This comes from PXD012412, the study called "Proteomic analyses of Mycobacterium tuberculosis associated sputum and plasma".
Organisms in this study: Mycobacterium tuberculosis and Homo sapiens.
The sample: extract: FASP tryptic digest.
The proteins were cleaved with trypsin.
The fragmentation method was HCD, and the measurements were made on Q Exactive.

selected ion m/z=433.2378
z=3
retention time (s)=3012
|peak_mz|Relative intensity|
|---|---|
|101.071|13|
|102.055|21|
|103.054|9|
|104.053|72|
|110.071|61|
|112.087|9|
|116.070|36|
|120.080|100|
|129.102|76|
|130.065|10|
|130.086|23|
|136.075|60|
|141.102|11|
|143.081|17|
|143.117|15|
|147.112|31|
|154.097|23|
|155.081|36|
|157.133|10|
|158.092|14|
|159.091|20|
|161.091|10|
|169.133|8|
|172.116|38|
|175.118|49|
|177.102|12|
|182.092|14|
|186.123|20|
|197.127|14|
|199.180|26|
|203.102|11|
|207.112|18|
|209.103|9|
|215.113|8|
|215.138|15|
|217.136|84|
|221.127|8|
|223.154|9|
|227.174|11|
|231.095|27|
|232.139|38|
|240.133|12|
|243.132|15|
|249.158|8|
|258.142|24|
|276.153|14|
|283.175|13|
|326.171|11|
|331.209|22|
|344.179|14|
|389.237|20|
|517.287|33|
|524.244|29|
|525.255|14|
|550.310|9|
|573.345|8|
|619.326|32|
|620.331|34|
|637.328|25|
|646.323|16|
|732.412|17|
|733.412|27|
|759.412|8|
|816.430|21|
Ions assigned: 175.118 [y1], 232.139 [y2], 331.209 [y3], 517.287 [y4], 646.323 [y5], 759.412 [y6], 816.430 [y7], 158.092 [y1-NH3], 215.113 [y2-NH3], 182.092 [b2-H2O], 101.071 [a1], 102.055 [E immonium], 112.087 [R-NH3 immonium], 159.091 [W immonium]
ID: QAPGKGLEWVGR (99%)
Monoisotopic mass: 1296.6939 Da
Matched intensity: 19%
Bond coverage: 7 of 11
Order taken from the database: Q1-K5